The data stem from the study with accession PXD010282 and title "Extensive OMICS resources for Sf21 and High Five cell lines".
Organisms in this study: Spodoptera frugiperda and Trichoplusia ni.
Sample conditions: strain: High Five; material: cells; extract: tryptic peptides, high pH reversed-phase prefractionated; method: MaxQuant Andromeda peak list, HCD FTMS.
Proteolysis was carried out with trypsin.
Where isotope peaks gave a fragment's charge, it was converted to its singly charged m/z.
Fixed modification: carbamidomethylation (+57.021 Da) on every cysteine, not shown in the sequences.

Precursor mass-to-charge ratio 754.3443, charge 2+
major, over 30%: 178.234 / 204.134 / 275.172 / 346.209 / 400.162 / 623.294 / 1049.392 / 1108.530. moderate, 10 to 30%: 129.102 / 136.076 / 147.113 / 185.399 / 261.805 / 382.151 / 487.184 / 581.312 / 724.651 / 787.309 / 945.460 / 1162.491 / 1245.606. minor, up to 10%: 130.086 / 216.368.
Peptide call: DFHYNEQDLAAGK - near certain, 99%
Calculated mass: 1506.6739 Da; Share of listed intensity explained: 81%; Cleavages seen: 8 of 12; Protein: V-type proton ATPase subunit C (LOC113503154, A0A7E5WKY2)
Identified fragments:
400.162,b3
1108.530,y10
1049.392,b8
275.172,y3
204.134,y2
623.294,y11(2+)
346.209,y4
382.151,b3-H2O
945.460,y9
129.102,y1-H2O
147.113,y1
1162.491,b9
1245.606,y11
136.076,Imm-Y
130.086,y1-NH3